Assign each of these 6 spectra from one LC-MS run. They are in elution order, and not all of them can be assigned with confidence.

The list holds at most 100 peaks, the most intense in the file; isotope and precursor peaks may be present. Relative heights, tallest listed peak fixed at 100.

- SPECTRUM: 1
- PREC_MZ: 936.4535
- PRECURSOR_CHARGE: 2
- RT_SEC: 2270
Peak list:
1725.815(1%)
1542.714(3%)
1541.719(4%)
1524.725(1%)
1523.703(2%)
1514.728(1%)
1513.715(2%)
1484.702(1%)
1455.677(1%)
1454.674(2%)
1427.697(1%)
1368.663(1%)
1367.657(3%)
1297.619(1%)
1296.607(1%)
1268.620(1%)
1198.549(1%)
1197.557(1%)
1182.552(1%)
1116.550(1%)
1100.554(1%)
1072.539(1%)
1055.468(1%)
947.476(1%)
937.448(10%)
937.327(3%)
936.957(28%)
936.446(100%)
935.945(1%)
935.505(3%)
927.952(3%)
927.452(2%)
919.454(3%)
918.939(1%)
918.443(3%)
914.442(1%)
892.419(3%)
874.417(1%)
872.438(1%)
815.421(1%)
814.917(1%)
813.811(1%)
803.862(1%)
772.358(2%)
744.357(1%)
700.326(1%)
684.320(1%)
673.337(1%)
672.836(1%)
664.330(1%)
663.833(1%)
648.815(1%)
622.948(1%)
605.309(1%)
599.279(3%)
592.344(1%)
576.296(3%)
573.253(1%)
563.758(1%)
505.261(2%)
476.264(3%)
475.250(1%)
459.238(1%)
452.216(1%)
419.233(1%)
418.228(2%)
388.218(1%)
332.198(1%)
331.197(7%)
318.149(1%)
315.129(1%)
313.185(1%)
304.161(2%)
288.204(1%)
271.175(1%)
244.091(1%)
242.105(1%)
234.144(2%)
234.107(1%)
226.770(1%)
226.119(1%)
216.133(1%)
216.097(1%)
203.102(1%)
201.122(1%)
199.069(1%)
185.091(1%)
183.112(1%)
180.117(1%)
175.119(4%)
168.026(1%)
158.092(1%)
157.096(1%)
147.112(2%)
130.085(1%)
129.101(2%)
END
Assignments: y1 147.112 | y2 234.144 | y3 331.197 | y4 418.228 | y5 505.261 | y6 576.296 | y12 1100.554 | y17++ 814.917 | b2 244.091 | b3 315.129 | b7 772.358 | b10 1055.468 | b11++ 563.758 | b12 1197.557 | b12++ 599.279 | b13 1296.607 | b13++ 648.815 | b14 1367.657 | b14++ 684.320 | b15 1454.674 | b16 1541.719 | b18 1725.815 | y1-H2O 129.101 | y1-NH3 130.085 | y2-H2O 216.133 | y3-H2O 313.185 | b16-H2O 1523.703 | a2 216.097 | a7 744.357 | a13 1268.620 | a16 1513.715 | prec-H2O++ 927.452 | prec-NH3++ 927.952 | int SP-CO 157.096 | int SP 185.091 | y3 M+1 332.198 | y4 M+1 419.233 | y17++ M+1 815.421 | b13 M+1 1297.619 | b14 M+1 1368.663 | b15 M+1 1455.677 | a16 M+1 1514.728 | b16 M+1 1542.714
Match: GE(cam)ATAERPGEAAVASSPSK 0.35; (cam)-GEATAERPGEAAVASSPSK 0.30; something else 0.35

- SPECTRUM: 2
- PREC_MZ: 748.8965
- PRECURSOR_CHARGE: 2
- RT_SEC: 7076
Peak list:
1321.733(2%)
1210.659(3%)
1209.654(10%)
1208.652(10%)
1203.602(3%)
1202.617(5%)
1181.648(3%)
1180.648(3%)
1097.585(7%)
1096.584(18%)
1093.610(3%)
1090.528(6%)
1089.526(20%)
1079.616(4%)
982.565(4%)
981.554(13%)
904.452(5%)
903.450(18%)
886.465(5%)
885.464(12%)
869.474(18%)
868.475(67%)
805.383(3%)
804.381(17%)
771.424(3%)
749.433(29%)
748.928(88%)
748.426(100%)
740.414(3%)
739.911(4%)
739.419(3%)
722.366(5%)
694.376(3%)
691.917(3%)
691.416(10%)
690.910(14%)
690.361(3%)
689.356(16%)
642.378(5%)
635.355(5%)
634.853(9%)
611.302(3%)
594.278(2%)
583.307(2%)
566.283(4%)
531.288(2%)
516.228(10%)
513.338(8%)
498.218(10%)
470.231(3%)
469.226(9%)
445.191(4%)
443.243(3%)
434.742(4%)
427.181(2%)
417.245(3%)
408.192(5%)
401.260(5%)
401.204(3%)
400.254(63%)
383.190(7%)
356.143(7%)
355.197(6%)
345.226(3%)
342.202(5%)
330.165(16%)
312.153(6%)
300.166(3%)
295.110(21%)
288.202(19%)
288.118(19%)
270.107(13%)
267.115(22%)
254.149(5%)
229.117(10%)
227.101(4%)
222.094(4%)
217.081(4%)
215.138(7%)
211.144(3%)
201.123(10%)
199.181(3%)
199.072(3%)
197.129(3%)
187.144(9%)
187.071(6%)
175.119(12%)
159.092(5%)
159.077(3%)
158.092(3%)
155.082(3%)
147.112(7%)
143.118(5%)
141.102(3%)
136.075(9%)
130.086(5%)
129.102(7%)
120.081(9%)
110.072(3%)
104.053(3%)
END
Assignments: y1 147.112 | y4 400.254 | y5 513.338 | y6 642.378 | y7 771.424 | y8 868.475 | y8++ 434.742 | y9 981.554 | y10 1096.584 | b2 187.071 | b3 288.118 | b4 401.204 | b5 516.228 | y1-H2O 129.102 | y1-NH3 130.086 | b3-H2O 270.107 | b4-H2O 383.190 | b5-H2O 498.218 | b6-H2O 611.302 | a2 159.077 | int PGV 254.149 | int DTL-H2O 312.153 | int DTL 330.165 | int LDL 342.202 | int PEE 356.143 | int DTLD 445.191 | int LPEE 469.226 | int PEELP 566.283 | y4 M+1 401.260 | int LPEE M+1 470.231 | y8 M+1 869.474 | y9 M+1 982.565 | y10 M+1 1097.585
Match: ADTLDLPEELPGVK 0.99
Theoretical neutral mass: 1495.7770 Da | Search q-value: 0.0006 | Stretches of unproven order: A1-D2, P11-V13

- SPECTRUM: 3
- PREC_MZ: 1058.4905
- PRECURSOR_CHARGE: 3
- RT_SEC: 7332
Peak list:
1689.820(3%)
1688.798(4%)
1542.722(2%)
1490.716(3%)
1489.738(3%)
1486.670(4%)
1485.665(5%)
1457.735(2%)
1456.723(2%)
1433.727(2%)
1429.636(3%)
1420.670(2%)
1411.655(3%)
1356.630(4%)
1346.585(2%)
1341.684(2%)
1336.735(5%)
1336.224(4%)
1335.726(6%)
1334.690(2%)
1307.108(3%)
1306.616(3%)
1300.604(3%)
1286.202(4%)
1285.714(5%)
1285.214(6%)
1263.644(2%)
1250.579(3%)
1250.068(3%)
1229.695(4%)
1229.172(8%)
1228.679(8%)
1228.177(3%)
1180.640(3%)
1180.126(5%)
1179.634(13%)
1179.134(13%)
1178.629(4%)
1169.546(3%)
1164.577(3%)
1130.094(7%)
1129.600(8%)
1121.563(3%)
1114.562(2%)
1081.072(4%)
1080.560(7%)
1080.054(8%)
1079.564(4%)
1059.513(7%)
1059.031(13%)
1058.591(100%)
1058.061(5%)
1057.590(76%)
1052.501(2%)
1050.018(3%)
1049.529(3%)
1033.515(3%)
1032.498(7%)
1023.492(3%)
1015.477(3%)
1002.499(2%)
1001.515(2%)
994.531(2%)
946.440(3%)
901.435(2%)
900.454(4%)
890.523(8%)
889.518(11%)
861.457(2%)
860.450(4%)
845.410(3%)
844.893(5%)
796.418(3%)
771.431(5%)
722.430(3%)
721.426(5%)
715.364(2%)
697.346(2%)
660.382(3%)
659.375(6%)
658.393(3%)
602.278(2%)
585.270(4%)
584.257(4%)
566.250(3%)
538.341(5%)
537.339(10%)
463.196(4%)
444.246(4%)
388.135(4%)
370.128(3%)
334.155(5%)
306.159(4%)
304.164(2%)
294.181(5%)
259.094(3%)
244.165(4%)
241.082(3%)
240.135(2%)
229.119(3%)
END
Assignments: y2 304.164 | y5 658.393 | y7 860.450 | y9 1032.498 | y10 1169.546 | y10++ 585.270 | y13 1490.716 | y15 1688.798 | y15++ 844.893 | y22++ 1250.068 | y23++ 1306.616 | y25++ 1420.670 | b2 334.155 | b3 463.196 | b12 1485.665 | y9-NH3 1015.477 | y25-H2O++ 1411.655 | a2 306.159 | prec-H2O+++ 1052.501 | y7 M+1 861.457 | y22++ M+1 1250.579 | y23++ M+1 1307.108 | b12 M+1 1486.670
Match: FWEVISDEH(cam)GIDPTGTYHGDSDLQLER 0.30; something else 0.70

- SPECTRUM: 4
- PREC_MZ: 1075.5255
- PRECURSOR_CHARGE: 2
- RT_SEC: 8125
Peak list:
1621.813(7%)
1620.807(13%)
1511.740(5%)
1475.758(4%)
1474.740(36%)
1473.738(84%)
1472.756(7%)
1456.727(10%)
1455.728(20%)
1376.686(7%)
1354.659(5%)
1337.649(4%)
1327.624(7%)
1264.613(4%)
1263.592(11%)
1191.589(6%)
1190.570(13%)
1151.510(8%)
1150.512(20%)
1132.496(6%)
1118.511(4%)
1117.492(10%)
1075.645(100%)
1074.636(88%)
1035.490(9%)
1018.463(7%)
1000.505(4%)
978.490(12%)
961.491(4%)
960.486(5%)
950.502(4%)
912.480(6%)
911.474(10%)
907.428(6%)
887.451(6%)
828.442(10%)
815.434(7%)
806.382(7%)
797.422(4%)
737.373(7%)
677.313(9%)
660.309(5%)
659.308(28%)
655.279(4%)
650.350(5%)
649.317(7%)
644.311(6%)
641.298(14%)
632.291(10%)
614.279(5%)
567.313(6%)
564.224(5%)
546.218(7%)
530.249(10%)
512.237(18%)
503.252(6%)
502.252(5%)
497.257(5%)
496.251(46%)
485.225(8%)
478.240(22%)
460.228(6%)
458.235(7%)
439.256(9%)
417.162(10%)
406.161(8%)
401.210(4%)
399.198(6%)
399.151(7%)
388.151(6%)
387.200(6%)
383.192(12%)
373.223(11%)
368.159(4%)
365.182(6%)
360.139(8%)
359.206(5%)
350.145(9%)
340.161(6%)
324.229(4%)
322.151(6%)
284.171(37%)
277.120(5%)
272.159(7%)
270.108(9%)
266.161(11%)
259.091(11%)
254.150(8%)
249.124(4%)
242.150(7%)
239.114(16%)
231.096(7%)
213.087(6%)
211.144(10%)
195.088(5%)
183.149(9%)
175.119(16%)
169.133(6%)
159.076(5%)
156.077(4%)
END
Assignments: y2 284.171 | y3 399.198 | y4 496.251 | y6 806.382 | y7 907.428 | y8 1035.490 | y9 1150.512 | y10 1263.592 | y11 1376.686 | y12 1473.738 | y12++ 737.373 | y13 1620.807 | b3 272.159 | b5 530.249 | b6 677.313 | b8 887.451 | y2-H2O 266.161 | y4-H2O 478.240 | y8-NH3 1018.463 | y9-H2O 1132.496 | y12-H2O 1455.728 | b3-H2O 254.150 | b4-H2O 383.192 | b5-H2O 512.237 | a5 502.252 | a6 649.317 | int GT 159.076 | int PL-CO 183.149 | int PL 211.144 | int PN(deam) 213.087 | int TE 231.096 | int TF 249.124 | int EE 259.091 | int EF 277.120 | int PLI 324.229 | int PN(deam)H 350.145 | int TEE 360.139 | int EEF-H2O 388.151 | int EEF 406.161 | int GTEE 417.162 | int PLID 439.256 | int PLIDQ 567.313 | y4 M+1 497.257 | y9 M+1 1151.510 | y12-H2O M+1 1456.727 | y12 M+1 1474.740 | y13 M+1 1621.813
Match: LGTEEFPLIDQTFYPN(deam)HK 0.99
Theoretical neutral mass: 2149.0368 Da | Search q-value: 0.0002 | Stretches of unproven order: L1-T3, F13-Y14, H17-K18

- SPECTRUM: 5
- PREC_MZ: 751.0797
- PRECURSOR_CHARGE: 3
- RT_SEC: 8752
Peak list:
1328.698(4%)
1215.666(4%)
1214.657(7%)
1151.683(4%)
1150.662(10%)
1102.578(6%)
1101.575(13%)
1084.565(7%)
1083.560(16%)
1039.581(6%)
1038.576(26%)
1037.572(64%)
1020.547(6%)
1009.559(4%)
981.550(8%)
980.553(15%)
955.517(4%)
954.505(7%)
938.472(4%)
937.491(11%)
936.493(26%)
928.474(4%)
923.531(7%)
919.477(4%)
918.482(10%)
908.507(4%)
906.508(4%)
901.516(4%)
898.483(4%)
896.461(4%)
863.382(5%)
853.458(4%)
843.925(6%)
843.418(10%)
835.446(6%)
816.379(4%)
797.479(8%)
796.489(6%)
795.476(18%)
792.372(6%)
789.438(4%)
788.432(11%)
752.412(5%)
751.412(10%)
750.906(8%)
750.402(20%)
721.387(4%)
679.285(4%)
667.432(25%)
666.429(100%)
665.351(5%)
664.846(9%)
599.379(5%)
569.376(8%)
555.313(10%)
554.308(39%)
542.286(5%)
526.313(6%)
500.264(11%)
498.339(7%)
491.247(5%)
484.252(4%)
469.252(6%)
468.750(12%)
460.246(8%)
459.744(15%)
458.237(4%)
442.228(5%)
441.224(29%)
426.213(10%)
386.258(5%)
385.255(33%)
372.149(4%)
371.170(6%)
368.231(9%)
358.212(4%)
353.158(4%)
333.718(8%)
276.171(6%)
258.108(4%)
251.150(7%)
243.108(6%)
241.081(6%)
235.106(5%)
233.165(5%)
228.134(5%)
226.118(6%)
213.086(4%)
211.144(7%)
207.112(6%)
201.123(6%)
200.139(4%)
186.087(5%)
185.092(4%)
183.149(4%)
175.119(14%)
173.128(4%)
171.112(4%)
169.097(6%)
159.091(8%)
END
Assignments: y1 175.119 | y3 385.255 | y4 498.339 | y5 569.376 | y6 666.429 | y6++ 333.718 | y7 795.476 | y8 923.531 | y9 980.553 | y10 1037.572 | y11 1150.662 | b3 441.224 | b4 554.308 | b7 853.458 | b8 954.505 | b9 1101.575 | b10 1214.657 | b12 1328.698 | b12++ 664.846 | y3-NH3 368.231 | y8-NH3 906.508 | y10-NH3 1020.547 | b7-H2O 835.446 | b8-H2O 936.493 | b8-H2O++ 468.750 | b9-H2O 1083.560 | b9-H2O++ 542.286 | a4 526.313 | int PA 169.097 | int IG 171.112 | int LP-CO 183.149 | int GQ 186.087 | int LP 211.144 | int IGG 228.134 | int GGQ 243.108 | int QE 258.108 | int GGQE 372.149 | y3 M+1 386.258 | b3 M+1 442.228 | b8-H2O++ M+1 469.252 | b4 M+1 555.313 | b12++ M+1 665.351 | y6 M+1 667.432 | b8-H2O M+1 937.491 | y9 M+1 981.550 | y10 M+1 1038.576 | y10 M+2 1039.581 | b9-H2O M+1 1084.565 | b9 M+1 1102.578 | b10 M+1 1215.666
Match: VFH(cam)LPTTTFIGGQEPALPLR 0.40; (cam)-VFHLPTTTFIGGQEPALPLR 0.35; something else 0.25

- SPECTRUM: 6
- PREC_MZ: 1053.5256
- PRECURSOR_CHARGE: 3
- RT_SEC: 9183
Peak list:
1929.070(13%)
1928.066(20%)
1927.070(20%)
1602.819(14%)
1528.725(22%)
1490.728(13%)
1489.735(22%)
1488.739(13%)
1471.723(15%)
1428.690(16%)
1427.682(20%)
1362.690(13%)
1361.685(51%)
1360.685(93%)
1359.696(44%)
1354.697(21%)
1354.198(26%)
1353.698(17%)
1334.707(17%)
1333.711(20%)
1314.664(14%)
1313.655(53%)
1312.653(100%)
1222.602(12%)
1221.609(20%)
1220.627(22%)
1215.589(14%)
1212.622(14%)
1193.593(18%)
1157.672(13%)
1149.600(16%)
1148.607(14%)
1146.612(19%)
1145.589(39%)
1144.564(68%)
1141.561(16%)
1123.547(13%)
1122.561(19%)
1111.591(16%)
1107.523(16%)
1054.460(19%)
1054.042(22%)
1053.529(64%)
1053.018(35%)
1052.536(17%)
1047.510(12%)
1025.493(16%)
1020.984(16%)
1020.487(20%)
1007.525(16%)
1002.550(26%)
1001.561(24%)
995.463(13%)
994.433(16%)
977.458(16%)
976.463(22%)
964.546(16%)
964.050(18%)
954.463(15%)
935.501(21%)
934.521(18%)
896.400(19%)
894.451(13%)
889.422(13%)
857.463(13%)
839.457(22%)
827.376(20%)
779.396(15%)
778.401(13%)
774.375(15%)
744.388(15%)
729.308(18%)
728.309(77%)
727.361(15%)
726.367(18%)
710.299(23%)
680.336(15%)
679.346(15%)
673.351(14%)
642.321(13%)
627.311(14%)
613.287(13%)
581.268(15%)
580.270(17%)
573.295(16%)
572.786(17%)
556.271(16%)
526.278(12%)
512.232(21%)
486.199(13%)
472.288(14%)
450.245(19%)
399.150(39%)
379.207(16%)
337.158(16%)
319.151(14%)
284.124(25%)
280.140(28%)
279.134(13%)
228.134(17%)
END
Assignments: y5 556.271 | y6 627.311 | y7 774.375 | y9 976.463 | y10 1047.510 | y11 1144.564 | y11++ 572.786 | y12 1215.589 | y13 1312.653 | y14 1427.682 | y15 1528.725 | y20++ 1020.487 | b7 673.351 | b8 744.388 | b9 857.463 | b8-H2O 726.367 | b8-NH3 727.361 | b9-H2O 839.457 | int PAD 284.124 | int PADD 399.150 | int PADDL 512.232 | y20++ M+1 1020.984 | y13 M+1 1313.655 | y13 M+2 1314.664 | y14 M+1 1428.690
Match: GSITSVQAIYVPADDLTDPAPATTFAHLDAT 0.90
Theoretical neutral mass: 3157.5455 Da | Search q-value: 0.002 | Stretches of unproven order: G1-Q7, Y10-V11, P12-L16, H27-T31

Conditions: The biological source of the sample is Mus musculus. Sample details: genotype: wild type. For digestion, trypsin was used. Acquisition: HCD on Q Exactive Plus.